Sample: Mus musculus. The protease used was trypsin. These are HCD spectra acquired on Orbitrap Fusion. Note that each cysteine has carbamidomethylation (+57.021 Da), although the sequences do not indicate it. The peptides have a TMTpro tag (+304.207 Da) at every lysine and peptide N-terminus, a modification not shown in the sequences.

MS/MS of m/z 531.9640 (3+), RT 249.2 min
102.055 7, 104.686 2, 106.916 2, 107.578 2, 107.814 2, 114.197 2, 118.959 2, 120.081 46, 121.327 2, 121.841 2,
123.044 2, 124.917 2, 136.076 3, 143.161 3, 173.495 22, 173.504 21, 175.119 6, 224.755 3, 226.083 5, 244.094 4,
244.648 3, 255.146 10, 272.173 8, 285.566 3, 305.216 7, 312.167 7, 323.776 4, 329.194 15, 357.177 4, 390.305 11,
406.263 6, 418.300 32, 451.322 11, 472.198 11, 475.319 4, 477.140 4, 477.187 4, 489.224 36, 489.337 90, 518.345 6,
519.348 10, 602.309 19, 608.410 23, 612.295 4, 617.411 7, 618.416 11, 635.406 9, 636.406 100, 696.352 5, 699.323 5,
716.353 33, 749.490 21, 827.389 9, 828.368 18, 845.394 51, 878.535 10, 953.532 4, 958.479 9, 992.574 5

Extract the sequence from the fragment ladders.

The precursor has m/z 531.9640 and charge 3+, which gives a neutral mass of 1592.870 Da.

Series: y; read from: C-terminus; start: water plus a proton (19.018):
y1 175.119: +156.101 = R
y2 272.173: +97.054 = P
y3 329.194: +57.021 = G
y4 489.224: +160.030 = C(+57.02)
y5 602.309: +113.085 = L/I
y6 716.353: +114.044 = N
y7 845.394: +129.041 = E
y8 958.479: +113.085 = L/I
Intact peptide (MH+) less the final y ion: 635.40 = an unresolved gap

The b-ion series, read from the N-terminus, with a start of 1.007 (one proton):
b1 418.300: +417.293 = L/I with the terminal +304.21
b2 489.337: +71.037 = A
b3 636.406: +147.069 = F
b4 749.490: +113.084 = L/I
b5 878.535: +129.045 = E
b6 992.574: +114.039 = N

Answer: the peptide is LAFIENLCGPR, with calculated mass 1592.867 Da. The ladders do not distinguish L from I.

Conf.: 0.99
Explained peaks: 102.055 Imm-E | 120.081 Imm-F | 175.119 y1 | 226.083 internal EN-H2O | 244.094 internal EN | 255.146 y2-NH3 | 272.173 y2 | 305.216 whole tag | 312.167 y3-NH3 | 329.194 y3 | 357.177 internal IEN | 390.305 a1 | 418.300 b1 | 472.198 y4-NH3 | 489.224 y4 | 489.337 b2 | 602.309 y5 | 608.410 a3 | 636.406 b3 | 699.323 y6-NH3 | 716.353 y6 | 749.490 b4 | 827.389 y7-H2O | 828.368 y7-NH3 | 845.394 y7 | 878.535 b5 | 958.479 y8 | 992.574 b6